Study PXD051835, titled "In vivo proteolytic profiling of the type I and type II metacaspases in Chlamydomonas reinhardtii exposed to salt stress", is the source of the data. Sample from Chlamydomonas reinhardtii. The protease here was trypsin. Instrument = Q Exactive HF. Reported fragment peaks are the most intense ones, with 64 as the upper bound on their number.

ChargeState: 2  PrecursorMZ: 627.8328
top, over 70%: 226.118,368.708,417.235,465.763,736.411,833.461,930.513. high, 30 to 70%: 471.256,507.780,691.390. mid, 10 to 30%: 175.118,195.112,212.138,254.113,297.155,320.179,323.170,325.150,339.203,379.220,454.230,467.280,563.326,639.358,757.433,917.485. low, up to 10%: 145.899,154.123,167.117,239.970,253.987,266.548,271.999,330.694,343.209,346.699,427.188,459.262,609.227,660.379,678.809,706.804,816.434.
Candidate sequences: {"[Gln->pyro-Glu]-QAAAPPPPAQPAR": "99%"}
Elemental formula: C56H87N17O16
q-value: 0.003
Protein: V-SNARE coiled-coil homology domain-containing protein (CHLRE_12g558250v5, A0A2K3D5P0)
Position in protein: 1303-1315
Species: Chlamydomonas reinhardtii
Neutral mass: 1253.651 Da
Order taken from the database: Q1-A3, P8-Q10, P11-A12
Fragment annotation: 167.117 [int. PP-CO] | 175.118 [y1] | 195.112 [int. PP] | 226.118 [a3] | 254.113 [b3] | 297.155 [a4] | 320.179 [y6^2+] | 325.150 [b4] | 343.209 [y3] | 368.708 [y7^2+] | 417.235 [y8^2+] | 465.763 [y9^2+] | 639.358 [y6] | 736.411 [y7] | 816.434 [y8-NH3] | 833.461 [y8] | 930.513 [y9]